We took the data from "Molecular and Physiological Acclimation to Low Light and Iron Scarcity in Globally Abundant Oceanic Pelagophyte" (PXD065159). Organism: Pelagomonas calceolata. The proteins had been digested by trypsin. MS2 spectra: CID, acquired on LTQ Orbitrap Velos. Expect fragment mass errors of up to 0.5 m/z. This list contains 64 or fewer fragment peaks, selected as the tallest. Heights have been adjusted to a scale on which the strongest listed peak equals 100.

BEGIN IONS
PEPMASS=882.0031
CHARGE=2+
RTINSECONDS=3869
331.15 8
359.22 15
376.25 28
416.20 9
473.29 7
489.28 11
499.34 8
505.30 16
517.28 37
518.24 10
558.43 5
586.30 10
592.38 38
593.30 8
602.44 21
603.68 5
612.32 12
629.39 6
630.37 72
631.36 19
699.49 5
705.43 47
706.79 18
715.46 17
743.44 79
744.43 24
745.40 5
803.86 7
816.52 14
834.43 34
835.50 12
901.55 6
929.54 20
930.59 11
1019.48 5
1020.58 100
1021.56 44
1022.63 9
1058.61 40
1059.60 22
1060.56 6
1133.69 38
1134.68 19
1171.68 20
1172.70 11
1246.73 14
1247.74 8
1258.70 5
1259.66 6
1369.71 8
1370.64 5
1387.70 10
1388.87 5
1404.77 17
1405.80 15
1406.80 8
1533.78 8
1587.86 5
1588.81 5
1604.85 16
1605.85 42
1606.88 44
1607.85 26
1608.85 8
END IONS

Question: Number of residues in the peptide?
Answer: 11 residues long.

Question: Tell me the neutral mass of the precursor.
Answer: That works out to 1761.992 Da: (m/z − 1.00728) × 2.

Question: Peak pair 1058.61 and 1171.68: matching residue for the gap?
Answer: The spacing of 113.07 matches leucine or isoleucine (L/I), whose residue mass is 113.08.

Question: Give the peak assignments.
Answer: 376.25 [y1]; 505.30 [y2]; 592.38 [y3]; 705.43 [y4]; 834.43 [y5]; 1020.58 [y6]; 1133.69 [y7]; 1246.73 [y8]; 1404.77 [y10]; 359.22 [b1]; 416.20 [b2]; 517.28 [b3]; 630.37 [b4]; 743.44 [b5]; 929.54 [b6]; 1058.61 [b7]; 1171.68 [b8]; 1258.70 [b9]; 1387.70 [b10]; 816.52 [y5-H2O]; 558.43 [y7-H2O++]; 499.34 [b3-H2O]; 612.32 [b4-H2O]; 1369.71 [b10-H2O]; 331.15 [a1]; 489.28 [a3]; 602.44 [a4]; 715.46 [a5]; 901.55 [a6]; 518.24 [b3 isotope]; 593.30 [y3 isotope]; 631.36 [b4 isotope]; 744.43 [b5 isotope]; 835.50 [y5 isotope]; 930.59 [b6 isotope]; 1021.56 [y6 isotope]; 1059.60 [b7 isotope]; 1134.68 [y7 isotope]; 1172.70 [b8 isotope]; 1247.74 [y8 isotope]; 1370.64 [b10-H2O isotope]; 1388.87 [b10 isotope]; 1405.80 [y10 isotope]

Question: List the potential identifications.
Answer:
  [TMT6plex]-EGTLIWELSEK[TMT6plex] - 99%

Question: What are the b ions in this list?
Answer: b1, b2, b3, b4, b5, b6, b7, b8, b9 and b10.

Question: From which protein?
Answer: Mannan endo-1,6-alpha-mannosidase (PECAL_2P09050, A0A8J2SAQ3), residues 233 to 243; the same sequence is also encoded elsewhere (other genes: 1).

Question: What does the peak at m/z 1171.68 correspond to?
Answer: That peak, m/z 1171.68, is b8: the first 8 residues (EGTLIWEL), charge 1+.